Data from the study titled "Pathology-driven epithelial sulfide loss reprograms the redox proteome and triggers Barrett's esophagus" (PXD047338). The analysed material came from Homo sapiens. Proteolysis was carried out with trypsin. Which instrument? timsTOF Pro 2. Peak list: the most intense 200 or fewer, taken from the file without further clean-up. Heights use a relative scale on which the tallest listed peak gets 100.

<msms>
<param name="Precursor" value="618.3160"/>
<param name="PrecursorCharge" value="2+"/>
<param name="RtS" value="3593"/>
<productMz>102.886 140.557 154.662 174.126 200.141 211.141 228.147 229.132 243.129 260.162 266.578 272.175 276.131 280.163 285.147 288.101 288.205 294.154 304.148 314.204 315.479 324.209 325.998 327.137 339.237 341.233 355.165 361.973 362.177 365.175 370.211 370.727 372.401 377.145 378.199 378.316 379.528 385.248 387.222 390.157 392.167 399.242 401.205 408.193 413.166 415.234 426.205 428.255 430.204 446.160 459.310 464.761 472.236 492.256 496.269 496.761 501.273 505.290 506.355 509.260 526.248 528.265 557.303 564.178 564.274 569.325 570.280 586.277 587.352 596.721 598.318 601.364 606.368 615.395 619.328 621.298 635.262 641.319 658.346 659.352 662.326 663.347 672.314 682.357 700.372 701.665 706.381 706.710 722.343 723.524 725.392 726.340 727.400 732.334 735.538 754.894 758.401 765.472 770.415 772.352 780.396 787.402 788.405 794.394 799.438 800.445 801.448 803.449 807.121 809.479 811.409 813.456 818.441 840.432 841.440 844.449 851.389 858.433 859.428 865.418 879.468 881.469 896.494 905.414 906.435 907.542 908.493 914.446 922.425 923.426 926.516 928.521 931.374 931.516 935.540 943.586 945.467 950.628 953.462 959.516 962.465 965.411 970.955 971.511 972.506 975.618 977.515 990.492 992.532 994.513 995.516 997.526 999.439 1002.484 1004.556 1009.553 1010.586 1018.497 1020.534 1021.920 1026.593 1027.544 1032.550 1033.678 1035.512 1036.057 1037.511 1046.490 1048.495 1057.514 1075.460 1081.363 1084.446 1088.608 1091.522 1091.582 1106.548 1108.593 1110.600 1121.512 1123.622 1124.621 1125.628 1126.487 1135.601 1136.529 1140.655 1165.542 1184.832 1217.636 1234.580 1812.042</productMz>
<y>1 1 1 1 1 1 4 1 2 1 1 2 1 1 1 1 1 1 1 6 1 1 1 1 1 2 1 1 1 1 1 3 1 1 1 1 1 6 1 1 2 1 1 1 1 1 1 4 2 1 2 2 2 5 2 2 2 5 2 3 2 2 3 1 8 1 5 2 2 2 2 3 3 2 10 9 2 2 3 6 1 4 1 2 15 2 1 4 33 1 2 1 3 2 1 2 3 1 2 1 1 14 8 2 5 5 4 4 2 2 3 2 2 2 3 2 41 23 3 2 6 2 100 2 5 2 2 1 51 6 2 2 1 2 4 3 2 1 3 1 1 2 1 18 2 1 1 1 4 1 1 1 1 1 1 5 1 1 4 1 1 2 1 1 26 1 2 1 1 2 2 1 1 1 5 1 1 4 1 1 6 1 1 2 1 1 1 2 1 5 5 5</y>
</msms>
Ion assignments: y2 (288.205) | y4 (492.256) | y5 (621.298) | y6 (722.343) | y7 (851.389) | y7 2+ (426.205) | y8 (922.425) | y9 (1035.512) | b3 (314.204) | b4 (385.248) | y5-CH4SO (557.303) | y6-CH4SO (658.346) | y8-CH4SO (858.433) | y8-NH3 (905.414) | y9-CH4SO (971.511) | y9-NH3 (1018.497) | y9-H2O 2+ (509.260) | b5-H2O (496.269) | y8 isotope (923.426) | y9-CH4SO isotope (972.506)
Best match: SILAETEGM(+15.99)LR
Confidence: very strong
Also possible: none
Share of listed intensity explained: 35%
Taxon: Homo sapiens
Order not fixed by the main ion series: S1-I2, G8-M9, L10-R11
Looks chimeric with: SLEDQVEM(+15.99)LR (2+), giving y4 (564.274) | y5 (663.347) | b6 (672.314) | y7 (906.435)